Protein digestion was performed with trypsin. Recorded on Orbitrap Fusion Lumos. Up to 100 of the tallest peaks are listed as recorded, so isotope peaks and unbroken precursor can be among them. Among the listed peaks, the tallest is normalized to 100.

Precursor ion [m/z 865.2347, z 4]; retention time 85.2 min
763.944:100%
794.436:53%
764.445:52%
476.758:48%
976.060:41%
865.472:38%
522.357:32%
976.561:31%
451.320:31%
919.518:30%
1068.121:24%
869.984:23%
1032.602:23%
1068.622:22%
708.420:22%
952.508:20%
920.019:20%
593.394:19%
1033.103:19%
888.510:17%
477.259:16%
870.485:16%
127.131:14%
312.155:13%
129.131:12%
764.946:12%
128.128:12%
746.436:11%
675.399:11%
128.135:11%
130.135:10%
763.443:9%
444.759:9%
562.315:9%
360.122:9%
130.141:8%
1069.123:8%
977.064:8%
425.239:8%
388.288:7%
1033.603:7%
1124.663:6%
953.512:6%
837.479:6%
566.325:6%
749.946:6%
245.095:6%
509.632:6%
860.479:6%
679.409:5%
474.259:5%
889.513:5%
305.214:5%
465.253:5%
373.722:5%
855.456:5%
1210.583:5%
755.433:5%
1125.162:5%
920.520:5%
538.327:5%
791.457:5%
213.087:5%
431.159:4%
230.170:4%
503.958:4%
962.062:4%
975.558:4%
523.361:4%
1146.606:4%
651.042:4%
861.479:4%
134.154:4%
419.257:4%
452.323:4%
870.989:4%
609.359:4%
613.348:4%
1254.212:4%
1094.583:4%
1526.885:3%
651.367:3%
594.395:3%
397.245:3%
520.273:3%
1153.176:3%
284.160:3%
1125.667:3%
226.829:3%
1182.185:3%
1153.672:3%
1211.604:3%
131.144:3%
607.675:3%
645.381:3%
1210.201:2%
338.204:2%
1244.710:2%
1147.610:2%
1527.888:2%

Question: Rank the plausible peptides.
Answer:
* [TMTpro]-GAELANSFK[TMTpro]PDVIIALGGGSPM[Oxidation]DAAK[TMTpro] 99%

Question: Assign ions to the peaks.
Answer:
reporter ion 127.131
reporter ion 128.128
reporter ion 128.135
reporter ion 129.131
reporter ion 130.135
reporter ion 130.141
reporter ion 131.144
reporter ion 134.154
internal PD 213.087
internal PM[Oxidation] 245.095
cleaved tag 305.214
internal PDV 312.155
internal PM[Oxidation]D 360.122
internal PDVI 425.239
internal PM[Oxidation]DA 431.159
y6-CH4SO(2+) 444.759
y1 451.320
y1 iso1 452.323
y6(2+) 476.758
y6(2+) iso1 477.259
y7(2+) 520.273
y2 522.357
y2 iso1 523.361
b3 562.315
y3 593.394
y3 iso1 594.395
internal PDVIIA 609.359
b4 675.399
y4 708.420
b5 746.436
b9-NH3(2+) 755.433
b9(2+) 763.944
b9(2+) iso1 764.445
b9(2+) iso2 764.946
y5-CH4SO 791.457
y5 855.456
b6 860.479
b6 iso1 861.479
b11(2+) 869.984
b11(2+) iso1 870.485
b11(2+) iso2 870.989
y6-CH4SO 888.510
y6-CH4SO iso1 889.513
b12(2+) 919.518
b12(2+) iso1 920.019
b12(2+) iso2 920.520
y6 952.508
y6 iso1 953.512
b13(2+) 976.060
b13(2+) iso1 976.561
b13(2+) iso2 977.064
b14(2+) 1032.602
b14(2+) iso1 1033.103
b14(2+) iso2 1033.603
b15(2+) 1068.121
b15(2+) iso1 1068.622
b15(2+) iso2 1069.123
b8 1094.583
b16(2+) 1124.663
b16(2+) iso1 1125.162
b16(2+) iso2 1125.667
y10-CH4SO 1146.606
y10-CH4SO iso1 1147.610
b17(2+) 1153.176
b17(2+) iso1 1153.672
b19(2+) 1210.201
b20-H2O(2+) 1244.710
b9 1526.885
b9 iso1 1527.888

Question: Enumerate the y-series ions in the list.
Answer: y1, y2, y3, y4, y5, y6 and y7.